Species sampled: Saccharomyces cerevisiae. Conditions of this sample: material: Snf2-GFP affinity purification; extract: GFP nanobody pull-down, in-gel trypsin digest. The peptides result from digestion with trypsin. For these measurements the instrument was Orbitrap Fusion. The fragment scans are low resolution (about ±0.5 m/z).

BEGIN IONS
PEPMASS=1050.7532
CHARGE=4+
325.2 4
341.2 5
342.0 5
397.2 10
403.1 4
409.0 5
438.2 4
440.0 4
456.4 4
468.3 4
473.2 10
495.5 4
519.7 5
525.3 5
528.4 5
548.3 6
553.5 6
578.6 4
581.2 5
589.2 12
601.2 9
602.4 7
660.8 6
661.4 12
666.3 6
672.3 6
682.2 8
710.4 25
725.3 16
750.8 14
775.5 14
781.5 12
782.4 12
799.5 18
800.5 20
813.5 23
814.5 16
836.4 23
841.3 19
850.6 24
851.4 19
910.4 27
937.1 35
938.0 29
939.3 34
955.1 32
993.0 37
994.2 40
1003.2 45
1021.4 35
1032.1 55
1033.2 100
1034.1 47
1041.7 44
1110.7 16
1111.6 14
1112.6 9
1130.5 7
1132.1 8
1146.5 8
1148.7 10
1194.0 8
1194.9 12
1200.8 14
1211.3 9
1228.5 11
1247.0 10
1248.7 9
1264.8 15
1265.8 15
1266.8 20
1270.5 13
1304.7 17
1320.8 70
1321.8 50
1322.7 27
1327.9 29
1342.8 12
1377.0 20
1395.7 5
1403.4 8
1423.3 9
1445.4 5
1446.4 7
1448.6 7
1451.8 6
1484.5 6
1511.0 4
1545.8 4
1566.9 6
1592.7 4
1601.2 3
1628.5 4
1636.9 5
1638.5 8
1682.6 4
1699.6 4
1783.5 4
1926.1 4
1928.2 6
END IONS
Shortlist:
1. NPFNKPNIETGENHN[Deamidated]GQSISN[Deamidated]ENDVKPISIEAPQFYR (very low, 15%)
2. NPFNKPN[Deamidated]IETGENHN[Deamidated]GQSISNENDVKPISIEAPQFYR (very low, 15%)
3. NPFNKPNIETGENHN[Deamidated]GQ[Deamidated]SISNENDVKPISIEAPQFYR (very low, 15%)
4. NPFNKPNIETGENHN[Deamidated]GQSISNEN[Deamidated]DVKPISIEAPQFYR (very low, 15%)
Interpreted peaks (top candidate):
341.2: b3-H2O
468.3: y3-NH3
473.2: b4
578.6: b10(2+)
601.2: b5
710.4: y5
781.5: y6
910.4: y7
1110.7: y9
1130.5: y30(3+)
1200.8: y32(3+)
1304.7: y23(2+)
1320.8: y11
1321.8: y11 isotope
1342.8: b36(3+)
1377.0: b25(2+)
1448.6: y12
1545.8: b28(2+)
1592.7: b14
1636.9: b30-H2O(2+)
1638.5: y29(2+)